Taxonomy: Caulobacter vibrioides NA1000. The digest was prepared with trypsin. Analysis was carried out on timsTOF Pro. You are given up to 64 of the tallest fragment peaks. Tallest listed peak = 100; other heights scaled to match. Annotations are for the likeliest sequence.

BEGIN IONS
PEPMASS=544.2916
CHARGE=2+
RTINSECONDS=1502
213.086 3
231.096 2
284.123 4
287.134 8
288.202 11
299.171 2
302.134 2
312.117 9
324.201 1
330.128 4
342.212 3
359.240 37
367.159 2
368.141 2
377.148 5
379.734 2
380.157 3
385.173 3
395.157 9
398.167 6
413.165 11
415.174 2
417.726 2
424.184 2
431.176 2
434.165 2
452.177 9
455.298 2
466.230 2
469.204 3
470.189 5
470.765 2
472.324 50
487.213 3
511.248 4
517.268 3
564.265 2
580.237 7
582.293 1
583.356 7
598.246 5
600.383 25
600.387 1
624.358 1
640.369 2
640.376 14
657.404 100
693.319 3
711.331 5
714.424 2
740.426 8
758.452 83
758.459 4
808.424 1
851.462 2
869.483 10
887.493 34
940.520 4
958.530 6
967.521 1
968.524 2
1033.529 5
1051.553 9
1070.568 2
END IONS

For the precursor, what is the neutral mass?
1086.569 Da, which is the difference m/z − 1.00728 multiplied by 2.

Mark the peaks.
288.20 (y2); 359.24 (y3); 472.32 (y4); 600.38 (y5); 657.40 (y6); 758.45 (y7); 887.49 (y8); 958.53 (y9); 330.13 (b3); 431.18 (b4); 342.21 (y3-NH3); 455.30 (y4-NH3); 583.36 (y5-NH3); 640.38 (y6-NH3); 869.48 (y8-H2O); 940.52 (y9-H2O); 470.77 (y9-H2O(2+)); 312.12 (b3-H2O); 413.17 (b4-H2O); 470.19 (b5-H2O); 598.25 (b6-H2O); 711.33 (b7-H2O); 302.13 (a3); 213.09 (internal ET-H2O); 231.10 (internal ET); 287.13 (internal TGQ); 299.17 (internal GQL)

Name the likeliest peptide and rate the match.
1. EAETGQLALR, 99%